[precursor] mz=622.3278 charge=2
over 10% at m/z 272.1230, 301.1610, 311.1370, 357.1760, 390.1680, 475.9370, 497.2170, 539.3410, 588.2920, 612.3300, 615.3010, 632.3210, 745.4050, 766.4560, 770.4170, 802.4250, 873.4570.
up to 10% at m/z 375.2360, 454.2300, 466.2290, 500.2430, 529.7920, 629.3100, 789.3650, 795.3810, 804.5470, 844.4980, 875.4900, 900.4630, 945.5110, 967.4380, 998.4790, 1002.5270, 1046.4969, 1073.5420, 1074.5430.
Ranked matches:
#1 AVEAAGLPC(cam)TVR 0.99
PTMs: carbamidomethylation on C9 | Elemental formula: C52H90N16O17S | Mass error: +1.6 ppm | Intensity explained: 53% | Backbone bonds with an ion: 6 of 11 | Protein: Radical SAM core domain-containing protein (CHLRE_01g043000v5, A0A2K3E7K7) | Taxon: Chlamydomonas reinhardtii | Measured neutral mass: 1242.641 Da
Interpreted peaks: 272.1230 is EAA internal, 375.2360 is y3, 612.3300 is b7, 615.3010 is y5-NH3, 632.3210 is y5, 745.4050 is y6, 802.4250 is y7, 873.4570 is y8, 1073.5420 is y10

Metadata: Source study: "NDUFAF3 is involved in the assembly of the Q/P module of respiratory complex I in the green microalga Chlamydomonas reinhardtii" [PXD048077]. Source organism: Chlamydomonas reinhardtii. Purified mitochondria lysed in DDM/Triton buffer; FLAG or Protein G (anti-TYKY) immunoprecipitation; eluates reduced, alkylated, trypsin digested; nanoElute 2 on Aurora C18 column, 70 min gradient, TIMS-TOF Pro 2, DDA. Digestion: trypsin. Data were collected on Q Exactive.